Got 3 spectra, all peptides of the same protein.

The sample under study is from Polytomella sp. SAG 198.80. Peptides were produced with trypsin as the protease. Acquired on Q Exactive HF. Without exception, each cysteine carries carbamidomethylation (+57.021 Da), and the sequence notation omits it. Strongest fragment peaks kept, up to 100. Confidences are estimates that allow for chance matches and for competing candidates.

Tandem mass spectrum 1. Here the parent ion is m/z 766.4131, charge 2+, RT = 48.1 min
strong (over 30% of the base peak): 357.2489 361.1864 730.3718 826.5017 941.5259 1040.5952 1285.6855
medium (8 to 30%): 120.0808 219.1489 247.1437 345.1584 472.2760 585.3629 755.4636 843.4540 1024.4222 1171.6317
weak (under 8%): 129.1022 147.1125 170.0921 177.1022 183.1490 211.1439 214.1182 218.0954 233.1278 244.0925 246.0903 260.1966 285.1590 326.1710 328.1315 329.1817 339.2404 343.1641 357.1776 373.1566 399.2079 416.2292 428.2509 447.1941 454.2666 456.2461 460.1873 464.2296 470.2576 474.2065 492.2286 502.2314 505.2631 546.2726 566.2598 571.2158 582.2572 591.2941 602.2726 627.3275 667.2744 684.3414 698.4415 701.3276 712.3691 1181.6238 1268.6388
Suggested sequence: FVNMVDAGIIDPLK
Confidence in the match: 99%
Close rivals: -
Identified fragments: F immonium = 120.0808; y(1)-H2O = 129.1022; y(1) = 147.1125; int(PL-CO) = 183.1490; int(PL) = 211.1439; int(VN) = 214.1182; int(NM-CO) = 218.0954; a(2) = 219.1489; int(DAG) = 244.0925; int(NM) = 246.0903; b(2) = 247.1437; y(2) = 260.1966; int(IDP) = 326.1710; y(3)-H2O = 339.2404; int(VNM) = 345.1584; int(DAGI) = 357.1776; y(3) = 357.2489; b(3) = 361.1864; y(4)-H2O = 454.2666; int(NMVD) = 460.1873; a(4) = 464.2296; y(4) = 472.2760; b(4) = 492.2286; y(5) = 585.3629; b(5) = 591.2941; y(6) = 698.4415; y(7) = 755.4636; y(8) = 826.5017; y(9) = 941.5259; y(10) = 1040.5952; y(11) = 1171.6317; y(12) = 1285.6855

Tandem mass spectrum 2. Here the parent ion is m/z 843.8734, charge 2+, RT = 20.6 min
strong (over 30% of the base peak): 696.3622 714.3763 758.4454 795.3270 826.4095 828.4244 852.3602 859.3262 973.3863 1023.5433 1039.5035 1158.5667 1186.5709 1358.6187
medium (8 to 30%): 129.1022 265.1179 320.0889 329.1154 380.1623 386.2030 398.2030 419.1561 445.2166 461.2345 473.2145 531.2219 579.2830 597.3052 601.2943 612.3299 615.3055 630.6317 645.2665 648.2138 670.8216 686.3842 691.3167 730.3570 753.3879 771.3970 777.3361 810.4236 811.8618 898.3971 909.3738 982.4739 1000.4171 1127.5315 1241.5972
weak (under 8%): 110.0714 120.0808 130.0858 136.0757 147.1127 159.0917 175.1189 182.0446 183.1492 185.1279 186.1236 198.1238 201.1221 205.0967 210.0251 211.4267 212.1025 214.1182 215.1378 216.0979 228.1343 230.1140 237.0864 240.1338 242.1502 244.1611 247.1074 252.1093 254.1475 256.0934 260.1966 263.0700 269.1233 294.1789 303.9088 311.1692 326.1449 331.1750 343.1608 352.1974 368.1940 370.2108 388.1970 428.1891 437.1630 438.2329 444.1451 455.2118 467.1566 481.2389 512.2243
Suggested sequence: KSTSGPGVGGPGGFGDM(+15.99)Y
Confidence in the match: 99%
Close rivals: -
Identified fragments: F immonium = 120.0808; Y immonium = 136.0757; b(2)-H2O = 198.1238; int(GF) = 205.0967; int(GPG) = 212.1025; int(GVG) = 214.1182; int(PGV) = 254.1475; int(DM(+15.99)) = 263.0700; y(2)-CH4SO = 265.1179; int(GGPG) = 269.1233; int(GPGV) = 311.1692; int(GDM(+15.99)) = 320.0889; y(2) = 329.1154; int(TSGP) = 343.1608; int(PGVGG) = 368.1940; b(9)++ = 386.2030; y(4)-CH4SO = 437.1630; y(3) = 444.1451; b(5) = 461.2345; int(FGDM(+15.99)) = 467.1566; int(PGGFGD) = 531.2219; b(7)-H2O = 597.3052; b(7) = 615.3055; b(16)-H2O++ = 670.8216; a(8) = 686.3842; b(8)-H2O = 696.3622; b(8) = 714.3763; b(9)-H2O = 753.3879; b(9) = 771.3970; y(8)-CH4SO = 795.3270; b(10)-H2O = 810.4236; b(10) = 828.4244; y(8) = 859.3262; y(10)-CH4SO = 909.3738; y(10) = 973.3863; b(13) = 1039.5035; b(14) = 1186.5709; b(16) = 1358.6187

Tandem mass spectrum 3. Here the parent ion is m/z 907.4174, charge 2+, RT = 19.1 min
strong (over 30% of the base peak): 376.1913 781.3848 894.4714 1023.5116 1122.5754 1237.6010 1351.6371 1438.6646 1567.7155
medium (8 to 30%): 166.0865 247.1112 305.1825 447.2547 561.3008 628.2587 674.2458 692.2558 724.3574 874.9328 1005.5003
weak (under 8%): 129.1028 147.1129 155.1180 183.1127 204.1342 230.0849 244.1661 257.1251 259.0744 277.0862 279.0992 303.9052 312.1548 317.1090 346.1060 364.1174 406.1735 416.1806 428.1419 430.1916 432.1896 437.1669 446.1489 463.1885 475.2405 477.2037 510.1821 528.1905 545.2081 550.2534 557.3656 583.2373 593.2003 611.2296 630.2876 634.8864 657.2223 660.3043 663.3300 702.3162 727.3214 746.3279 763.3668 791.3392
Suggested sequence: VM(+15.99)ESNDVELGYNAATGK
Confidence in the match: 99%
Close rivals: -
Identified fragments: y(1)-H2O = 129.1028; y(1) = 147.1129; b(2)-CH4SO = 183.1127; y(2) = 204.1342; b(2) = 247.1112; int(NAA) = 257.1251; int(M(+15.99)E-H2O) = 259.0744; int(M(+15.99)E) = 277.0862; y(3) = 305.1825; b(3)-CH4SO = 312.1548; int(SND) = 317.1090; int(M(+15.99)ES-H2O) = 346.1060; int(M(+15.99)ES) = 364.1174; int(GYNA) = 406.1735; int(SNDV) = 416.1806; int(ESND) = 446.1489; y(5) = 447.2547; b(4) = 463.1885; y(6) = 561.3008; b(6)-CH4SO = 628.2587; b(6)-H2O = 674.2458; b(6) = 692.2558; y(7) = 724.3574; b(7)-CH4SO = 727.3214; y(8)-H2O = 763.3668; y(8) = 781.3848; b(7) = 791.3392; y(9) = 894.4714; y(10)-H2O = 1005.5003; y(10) = 1023.5116; y(11) = 1122.5754; y(12) = 1237.6010; y(13) = 1351.6371; y(14) = 1438.6646; y(15) = 1567.7155

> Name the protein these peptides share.
Uncharacterized protein (PPAR00522_LOCUS16355, A0A7S0YJP8, Polytomella parva).

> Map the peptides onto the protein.
VMESNDVELGYNAATGK (104-120), FVNMVDAGIIDPLK (121-134), KSTSGPGVGGPGGFGDMY (165-182).

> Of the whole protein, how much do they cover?
49 of its 182 residues (27%).